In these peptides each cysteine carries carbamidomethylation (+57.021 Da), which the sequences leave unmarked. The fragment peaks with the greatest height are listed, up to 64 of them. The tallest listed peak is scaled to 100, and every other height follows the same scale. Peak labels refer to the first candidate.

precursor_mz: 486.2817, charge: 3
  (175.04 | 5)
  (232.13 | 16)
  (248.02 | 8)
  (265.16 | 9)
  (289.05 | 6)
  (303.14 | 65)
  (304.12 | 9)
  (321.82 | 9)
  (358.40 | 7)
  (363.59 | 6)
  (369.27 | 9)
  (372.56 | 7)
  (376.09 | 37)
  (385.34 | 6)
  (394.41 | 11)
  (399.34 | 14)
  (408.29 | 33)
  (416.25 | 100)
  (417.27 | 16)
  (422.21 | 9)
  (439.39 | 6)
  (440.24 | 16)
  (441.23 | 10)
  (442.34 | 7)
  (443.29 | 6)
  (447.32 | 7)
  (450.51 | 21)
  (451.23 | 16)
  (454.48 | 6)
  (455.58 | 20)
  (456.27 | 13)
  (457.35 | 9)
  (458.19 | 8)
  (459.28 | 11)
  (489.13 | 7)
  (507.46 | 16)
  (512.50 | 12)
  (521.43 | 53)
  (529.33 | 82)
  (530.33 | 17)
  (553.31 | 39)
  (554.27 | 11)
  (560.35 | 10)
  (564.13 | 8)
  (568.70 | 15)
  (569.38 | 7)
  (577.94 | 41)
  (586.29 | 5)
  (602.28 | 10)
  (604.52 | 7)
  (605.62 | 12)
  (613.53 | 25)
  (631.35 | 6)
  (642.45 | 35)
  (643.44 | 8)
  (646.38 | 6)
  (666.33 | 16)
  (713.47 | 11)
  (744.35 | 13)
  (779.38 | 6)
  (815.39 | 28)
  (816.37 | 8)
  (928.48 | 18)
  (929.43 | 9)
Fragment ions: y1 = 175.04, y2 = 232.13, b2 = 248.02, y5²⁺ = 265.16, y3 = 303.14, y6²⁺ = 321.82, b3 = 376.09, b8²⁺ = 408.29, y4 = 416.25, y4+i = 417.27, b10²⁺ = 521.43, y5 = 529.33, y5+i = 530.33, b11²⁺ = 577.94, b12-H2O²⁺ = 604.52, y12²⁺ = 605.62, b12²⁺ = 613.53, b6 = 631.35, y6 = 642.45, y6+i = 643.44, y7 = 713.47, b7 = 744.35, b8 = 815.39, b8+i = 816.37, b9 = 928.48, b9+i = 929.43
Peptide matches:
1) SCKPGTIAIILAGR	0.99
Monoisotopic mass: 1455.8232 Da
Mass error: +0.1 ppm
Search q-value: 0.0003
Observed mass: 1455.823 Da
Residues whose order the peaks leave open: S1-C2, P4-T6

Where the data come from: Sample origin: Trypanosoma cruzi Dm28c. The sample: strain: Dm28c; treatment: pull-down bait TcSub2. Protease used: trypsin. The instrument was LTQ Orbitrap XL ETD. Expect fragment mass errors of up to 0.5 m/z.